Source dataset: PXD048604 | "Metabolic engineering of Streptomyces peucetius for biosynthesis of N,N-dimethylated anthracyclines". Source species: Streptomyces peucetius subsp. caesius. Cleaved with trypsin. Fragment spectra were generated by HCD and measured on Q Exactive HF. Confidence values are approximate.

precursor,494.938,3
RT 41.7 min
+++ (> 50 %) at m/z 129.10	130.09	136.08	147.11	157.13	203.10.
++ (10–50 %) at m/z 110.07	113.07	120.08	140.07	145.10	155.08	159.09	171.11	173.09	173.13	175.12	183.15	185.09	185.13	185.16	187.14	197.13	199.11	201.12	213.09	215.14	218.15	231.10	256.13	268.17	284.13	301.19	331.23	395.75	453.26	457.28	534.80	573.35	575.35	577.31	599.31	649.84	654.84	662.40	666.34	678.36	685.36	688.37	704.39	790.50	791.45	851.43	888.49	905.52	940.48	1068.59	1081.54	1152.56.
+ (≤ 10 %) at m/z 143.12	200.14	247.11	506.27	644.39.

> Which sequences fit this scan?
LATEYN[Deamidated]GRFVLAK
Reliability: 99%

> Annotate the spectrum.
147.11: y1; 218.15: y2; 331.23: y3; 790.50: y7; 395.75: y7²⁺; 905.52: y8; 453.26: y8²⁺; 1068.59: y9; 534.80: y9²⁺; 599.31: y10²⁺; 649.84: y11²⁺; 685.36: y12²⁺; 185.13: b2; 1152.56: b10; 129.10: y1-H2O; 130.09: y1-NH3; 200.14: y2-H2O; 201.12: y2-NH3; 888.49: y8-NH3; 268.17: b3-H2O; 157.13: a2; 145.10: int. AT-CO; 155.08: int. AT-H2O; 173.09: int. AT; 203.10: int. TE-CO; 213.09: int. TE-H2O; 231.10: int. TE; 120.08: Imm-F; 136.08: Imm-Y